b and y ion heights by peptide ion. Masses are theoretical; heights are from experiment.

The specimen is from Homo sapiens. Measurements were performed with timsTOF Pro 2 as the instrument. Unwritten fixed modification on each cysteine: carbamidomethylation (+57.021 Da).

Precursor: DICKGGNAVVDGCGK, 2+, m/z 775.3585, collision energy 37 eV
389.149 36 b3
421.186 68 y4
536.213 43 y5
631.287 94 b6
635.282 55 y6
1014.504 100 b10
1033.473 43 y11
1129.531 69 b11

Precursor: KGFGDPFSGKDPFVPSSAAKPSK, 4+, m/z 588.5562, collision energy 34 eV
331.198 51 y3
333.192 83 b3
436.745 60 y9(2+)
459.293 26 y4
505.241 54 b5
530.330 40 y5
568.772 64 b11(2+)
601.367 36 y6
602.293 35 b6
617.299 47 b12(2+)
688.399 100 y7
690.833 65 b13(2+)
740.367 45 b14(2+)
749.362 22 b7
758.412 6 y15(2+)
775.431 82 y8
832.409 48 b16(2+)
836.394 49 b8
872.484 72 y9
893.415 30 b9
911.444 78 b18(2+)
971.552 15 y10
1021.510 60 b10
1083.547 39 y21(2+)
1136.537 46 b11
1215.673 16 y12

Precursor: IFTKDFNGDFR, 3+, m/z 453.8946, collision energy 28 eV
322.187 74 y2
437.214 46 y3
494.236 33 y4
499.738 79 y8(2+)
550.262 52 y9(2+)
608.279 74 y5
623.796 100 y10(2+)
755.347 58 y6
870.374 66 y7
998.469 35 y8
1099.517 30 y9

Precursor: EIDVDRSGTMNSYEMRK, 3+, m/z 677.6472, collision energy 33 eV
363.684 58 y5(2+)
407.200 38 y6(2+)
434.254 34 y3
529.742 27 y8(2+)
563.297 34 y4
608.776 35 y10(2+)
653.291 100 b12(2+)
726.360 46 y5
728.357 49 b6
730.343 48 y12(2+)
787.856 49 y13(2+)
799.344 19 b14(2+)
813.392 44 y6
815.389 20 b7
837.390 23 y14(2+)
894.904 78 y15(2+)
927.435 27 y7
942.914 49 b16(2+)
951.446 40 y16(2+)
973.458 45 b9
1058.476 35 y8
1104.499 53 b10
1159.523 5 y9
1303.577 35 y11

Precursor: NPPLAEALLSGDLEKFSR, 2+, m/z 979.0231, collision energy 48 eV
409.219 100 y3
537.314 82 y4
622.320 49 b6
666.357 35 y5
693.357 96 b7
779.441 83 y6
806.441 23 b8
919.525 58 b9
951.489 79 y8
1006.557 26 b10
1038.521 39 y9
1151.605 60 y10
1178.605 44 b12
1264.690 68 y11
1335.727 60 y12
1464.769 56 y13
1535.806 71 y14

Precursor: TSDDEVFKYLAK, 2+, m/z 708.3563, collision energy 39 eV
331.234 100 y3
419.141 59 b4
494.297 43 y4
622.392 60 y5
647.252 20 b6
769.461 71 y6
868.529 60 y7
997.572 64 y8
1085.479 38 b9
1112.599 32 y9
1198.563 62 b10
1227.626 56 y10
1269.600 11 b11
1314.658 54 y11

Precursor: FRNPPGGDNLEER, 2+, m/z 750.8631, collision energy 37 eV
304.162 100 y2
418.220 77 b3
660.331 81 y5
669.347 65 b6
726.368 54 b7
841.395 46 b8
889.401 50 y8
955.438 64 b9
986.454 9 y9
1068.522 20 b10
1083.506 78 y10
1197.549 34 y11

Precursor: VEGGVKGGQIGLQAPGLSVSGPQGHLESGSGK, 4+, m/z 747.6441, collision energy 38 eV
229.118 42 b2
343.161 61 b4
442.230 55 b5
491.769 54 b11(2+)
548.311 45 b12(2+)
548.773 23 y11(2+)
564.262 100 y6
577.283 54 y12(2+)
612.341 58 b13(2+)
620.799 46 y13(2+)
627.346 7 b7
647.859 28 b14(2+)
677.346 46 y7
713.850 43 y15(2+)
770.392 45 y16(2+)
798.902 43 y17(2+)
812.426 33 b9
814.405 28 y8
847.429 76 y18(2+)
871.427 53 y9
882.947 50 y19(2+)
925.510 34 b10
946.515 26 b21(2+)
946.977 38 y20(2+)
982.532 38 b11
999.485 38 y10
1032.029 36 y22(2+)
1095.616 28 b12
1153.560 35 y12
1223.674 35 b13
1240.592 10 y13
1294.711 24 b14
1339.660 22 y14
1426.692 48 y15

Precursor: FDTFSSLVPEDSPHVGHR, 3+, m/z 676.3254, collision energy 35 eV
263.103 72 b2
364.150 70 b3
369.199 67 y3
468.268 94 y4
511.219 10 b4
565.771 98 y10(2+)
615.305 100 y11(2+)
685.283 45 b6
702.379 48 y6
715.363 58 y13(2+)
758.879 61 y14(2+)
789.411 72 y7
798.367 53 b7
904.438 41 y8
940.450 71 y17(2+)
1033.481 30 y9
1123.531 67 b10
1130.534 50 y10

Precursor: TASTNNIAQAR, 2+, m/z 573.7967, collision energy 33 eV
246.156 17 y2
361.172 21 b4
374.215 38 y3
445.252 100 y4
475.215 17 b5
558.336 25 y5
589.258 20 b6
672.379 33 y6
702.342 28 b7
786.422 50 y7
887.469 46 y8
901.437 19 b9
974.501 55 y9
1045.538 35 y10

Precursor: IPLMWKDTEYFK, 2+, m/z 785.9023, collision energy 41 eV
294.181 37 y2
324.228 85 b3
455.269 46 b4
457.245 57 y3
586.287 100 y4
641.348 16 b5
687.335 17 y5
802.362 42 y6
884.470 29 b7
930.457 39 y7
1114.560 41 b9
1116.536 31 y8
1247.577 21 y9
1424.692 8 b11

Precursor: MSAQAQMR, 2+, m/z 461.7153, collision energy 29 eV
617.271 50 b6
633.314 52 y5
704.351 44 y6
748.312 76 b7
791.383 100 y7

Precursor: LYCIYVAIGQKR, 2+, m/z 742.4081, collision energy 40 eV
277.155 25 b2
303.214 14 y2
431.272 17 y3
437.185 84 b3
488.294 25 y4
550.269 35 b4
601.378 18 y5
672.415 100 y6
713.333 12 b5
771.484 39 y7
812.401 22 b6
883.438 16 b7
934.547 51 y8
996.522 19 b8
1047.631 33 y9
1207.662 38 y10
1370.725 18 y11

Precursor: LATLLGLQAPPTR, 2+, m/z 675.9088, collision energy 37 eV
286.176 43 b3
373.219 34 y3
399.260 42 b4
470.272 81 y4
512.344 50 b5
541.309 50 y5
569.366 47 b6
669.368 57 y6
682.450 72 b7
782.452 55 y7
810.508 5 b8
839.473 100 y8
881.545 62 b9
952.557 70 y9
1065.641 33 y10
1166.689 30 y11
1237.726 5 y12